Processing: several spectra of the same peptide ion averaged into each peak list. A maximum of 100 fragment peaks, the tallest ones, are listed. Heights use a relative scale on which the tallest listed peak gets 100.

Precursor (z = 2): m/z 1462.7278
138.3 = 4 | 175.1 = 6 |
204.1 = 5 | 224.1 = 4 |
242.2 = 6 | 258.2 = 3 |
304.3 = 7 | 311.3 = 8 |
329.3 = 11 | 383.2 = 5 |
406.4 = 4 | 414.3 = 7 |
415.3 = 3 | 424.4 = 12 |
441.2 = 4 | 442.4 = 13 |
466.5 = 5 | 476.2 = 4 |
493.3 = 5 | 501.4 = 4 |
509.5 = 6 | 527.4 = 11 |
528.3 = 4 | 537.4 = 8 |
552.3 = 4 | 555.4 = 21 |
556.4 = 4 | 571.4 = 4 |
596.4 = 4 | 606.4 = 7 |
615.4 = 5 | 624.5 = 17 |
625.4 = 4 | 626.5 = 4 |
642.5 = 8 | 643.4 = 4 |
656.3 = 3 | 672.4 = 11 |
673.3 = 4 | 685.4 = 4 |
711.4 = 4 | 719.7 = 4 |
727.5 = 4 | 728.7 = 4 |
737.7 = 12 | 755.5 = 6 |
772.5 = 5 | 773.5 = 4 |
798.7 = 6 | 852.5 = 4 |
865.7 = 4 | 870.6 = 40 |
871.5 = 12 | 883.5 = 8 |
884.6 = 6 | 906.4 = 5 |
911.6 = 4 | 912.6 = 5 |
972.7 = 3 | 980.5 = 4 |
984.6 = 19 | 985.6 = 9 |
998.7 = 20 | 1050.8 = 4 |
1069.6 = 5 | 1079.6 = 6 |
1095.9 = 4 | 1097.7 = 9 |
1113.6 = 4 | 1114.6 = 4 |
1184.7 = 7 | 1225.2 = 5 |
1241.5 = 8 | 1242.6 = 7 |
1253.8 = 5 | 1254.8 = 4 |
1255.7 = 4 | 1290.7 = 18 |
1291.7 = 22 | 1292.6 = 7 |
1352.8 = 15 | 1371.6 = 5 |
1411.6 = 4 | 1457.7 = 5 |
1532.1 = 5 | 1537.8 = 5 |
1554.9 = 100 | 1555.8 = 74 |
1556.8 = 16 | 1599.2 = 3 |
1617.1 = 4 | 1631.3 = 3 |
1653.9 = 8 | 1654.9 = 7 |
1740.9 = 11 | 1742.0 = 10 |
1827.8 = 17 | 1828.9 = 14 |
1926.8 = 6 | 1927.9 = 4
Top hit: PSGSILSIQDVSSVPSEQENPTGPTIER (very high)
Mods: none; Elemental formula: C123H202N34O48; Theoretical neutral mass: 2923.4411 Da; Share of listed intensity explained: 69%; Backbone bonds with an ion: 19 of 27; Order taken from the database: P1-G3, I8-Q9, S16-Q18, P21-T22, P24-I26
Fragment matches:
175.1  y1
224.1  b3-H2O
242.2  b3
304.3  y2
311.3  b4-H2O
329.3  b4
414.3  a5
424.4  b5-H2O
442.4  b5
501.4  y4-NH3
527.4  a6
537.4  b6-H2O
555.4  b6
556.4  b6 M+1
615.4  y5
624.5  b7-H2O
642.5  b7
643.4  b7 M+1
672.4  y6
673.3  y6 M+1
727.5  a8
737.7  b8-H2O
852.5  y8-H2O
865.7  b9-H2O
870.6  y8
871.5  y8 M+1
883.5  b9
884.6  b9 M+1
980.5  b10-H2O
984.6  y9
985.6  y9 M+1
998.7  b10
1069.6  a11
1079.6  b11-H2O
1097.7  b11
1113.6  y10
1184.7  b12
1253.8  b13-H2O
1352.8  b14-H2O or y12-H2O
1457.7  y13
1554.9  y14
1555.8  y14 M+1
1653.9  y15
1654.9  y15 M+1
1740.9  y16
1742.0  y16 M+1
1827.8  y17
1828.9  y17 M+1

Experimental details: Biological source: Zea mays. Spectra were acquired by HCD fragmentation. Fragment masses are of low resolution, good to about 0.5 m/z.